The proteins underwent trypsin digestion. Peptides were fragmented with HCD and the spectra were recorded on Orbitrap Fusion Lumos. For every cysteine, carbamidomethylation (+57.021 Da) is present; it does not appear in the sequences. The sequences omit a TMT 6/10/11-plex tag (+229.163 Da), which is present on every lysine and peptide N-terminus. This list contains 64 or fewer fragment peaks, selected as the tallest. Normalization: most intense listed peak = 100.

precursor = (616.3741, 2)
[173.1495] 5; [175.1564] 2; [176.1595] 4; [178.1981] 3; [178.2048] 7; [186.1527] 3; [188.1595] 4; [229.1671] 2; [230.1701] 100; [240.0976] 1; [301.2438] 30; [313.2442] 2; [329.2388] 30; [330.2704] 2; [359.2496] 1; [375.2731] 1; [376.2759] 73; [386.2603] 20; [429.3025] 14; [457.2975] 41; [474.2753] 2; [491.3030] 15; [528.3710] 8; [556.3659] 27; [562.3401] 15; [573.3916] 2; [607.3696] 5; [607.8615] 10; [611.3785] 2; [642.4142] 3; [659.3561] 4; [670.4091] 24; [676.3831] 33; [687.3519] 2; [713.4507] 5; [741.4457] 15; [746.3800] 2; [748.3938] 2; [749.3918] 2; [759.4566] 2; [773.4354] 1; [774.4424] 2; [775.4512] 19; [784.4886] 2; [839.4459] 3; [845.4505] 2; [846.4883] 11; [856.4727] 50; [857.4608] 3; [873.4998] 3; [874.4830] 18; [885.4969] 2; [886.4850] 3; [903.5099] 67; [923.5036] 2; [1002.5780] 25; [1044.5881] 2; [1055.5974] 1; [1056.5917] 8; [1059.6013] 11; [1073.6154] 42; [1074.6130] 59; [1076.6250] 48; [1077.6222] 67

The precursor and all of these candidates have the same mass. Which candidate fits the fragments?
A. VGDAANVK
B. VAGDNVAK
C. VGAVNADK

C: VGAVNADK.

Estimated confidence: 0.99
Identified fragments:
ion	m/z
tag ion	230.17
a1	301.24
b1	329.24
y1-NH3	359.25
y1	376.28
b2	386.26
a3	429.30
b3	457.30
y2-NH3	474.28
y2	491.30
a4	528.37
b4	556.37
y3	562.34
p-H2O++	607.37
p-NH3++	607.86
a5	642.41
y4-NH3	659.36
b5	670.41
y4	676.38
a6	713.45
b6	741.45
y5	775.45
b7-NH3	839.45
y6	846.49
b7	856.47
y7-H2O	885.50
y7-NH3	886.49
y7	903.51